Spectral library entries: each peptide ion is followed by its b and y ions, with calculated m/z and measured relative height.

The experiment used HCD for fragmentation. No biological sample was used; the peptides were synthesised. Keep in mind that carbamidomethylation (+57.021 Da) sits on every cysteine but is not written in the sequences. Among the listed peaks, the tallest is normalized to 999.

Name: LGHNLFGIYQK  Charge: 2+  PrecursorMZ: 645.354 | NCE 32
147.113;350 <y(1)>
171.113;30 <b(2)>
275.171;260 <y(2)>
308.172;559 <b(3)>
422.215;380 <b(4)>
426.740;20 <b(8)^2+>
438.235;549 <y(3)>
535.299;300 <b(5)>
551.319;70 <y(4)>
560.301;999 <y(9)^2+>
588.812;330 <y(10)^2+>
608.340;370 <y(5)>
682.367;330 <b(6)>
739.389;350 <b(7)>
755.409;500 <y(6)>
852.473;430 <b(8)>
868.493;360 <y(7)>
982.536;649 <y(8)>
1015.536;160 <b(9)>
1119.595;30 <y(9)>
1143.595;60 <b(10)>
1176.616;30 <y(10)>

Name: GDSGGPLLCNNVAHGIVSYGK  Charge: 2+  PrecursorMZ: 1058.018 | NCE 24
204.134;170 <y(2)>
367.198;190 <y(3)>
454.230;490 <y(4)>
553.298;260 <y(5)>
584.267;180 <b(7)>
697.352;220 <b(8)>
723.404;330 <y(7)>
766.388;30 <y(14)^2+>
831.407;40 <b(17)^2+>
860.462;250 <y(8)>
871.456;340 <y(16)^2+>
899.967;200 <y(17)^2+>
928.478;130 <y(18)^2+>
931.500;250 <y(9)>
971.994;999 <y(19)^2+>
984.965;40 <b(20)^2+>
1029.507;40 <y(20)^2+>
1030.568;60 <y(10)>
1144.611;110 <y(11)>
1184.536;50 <b(12)>
1255.574;50 <b(13)>
1258.654;80 <y(12)>
1392.632;140 <b(14)>
1418.685;360 <y(13)>
1531.769;190 <y(14)>
1562.738;150 <b(16)>
1661.806;240 <b(17)>
1748.839;40 <b(18)>

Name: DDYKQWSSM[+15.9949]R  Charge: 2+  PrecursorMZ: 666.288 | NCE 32
175.119;188 <y(1)>
231.061;232 <b(2)>
322.154;43 <y(2)>
394.124;145 <b(3)>
409.186;174 <y(3)>
469.729;420 <y(7)^2+>
496.218;565 <y(4)>
522.219;101 <b(4)>
551.261;594 <y(8)^2+>
608.774;145 <y(9)^2+>
650.278;362 <b(5)>
682.298;970 <y(5)>
810.356;999 <y(6)>
836.357;72 <b(6)>
923.389;14 <b(7)>
938.451;159 <y(7)>
1101.515;29 <y(8)>

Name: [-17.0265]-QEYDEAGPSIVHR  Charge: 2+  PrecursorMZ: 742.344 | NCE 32
175.119;270 <y(1)>
241.082;60 <b(2)>
312.178;290 <y(2)>
354.711;120 <y(6)^2+>
383.222;100 <y(7)^2+>
404.145;160 <b(3)>
411.246;300 <y(3)>
418.741;50 <y(8)^2+>
483.262;30 <y(9)^2+>
519.172;350 <b(4)>
524.330;70 <y(4)>
540.775;40 <y(10)^2+>
611.362;110 <y(5)>
622.307;20 <y(11)^2+>
648.215;150 <b(5)>
708.415;500 <y(6)>
719.252;60 <b(6)>
765.437;999 <y(7)>
776.273;40 <b(7)>
836.474;549 <y(8)>
965.516;130 <y(9)>
1080.543;90 <y(10)>

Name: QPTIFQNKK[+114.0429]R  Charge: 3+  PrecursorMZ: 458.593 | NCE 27
175.119;40 <y(1)>
273.180;20 <y(3)^2+>
330.201;50 <y(4)^2+>
394.230;90 <y(5)^2+>
417.257;80 <y(2)>
467.764;999 <y(6)^2+>
524.307;250 <y(7)^2+>
545.352;50 <y(3)>
574.830;480 <y(8)^2+>
623.357;40 <y(9)^2+>
659.395;140 <y(4)>
787.453;40 <y(5)>
934.522;50 <y(6)>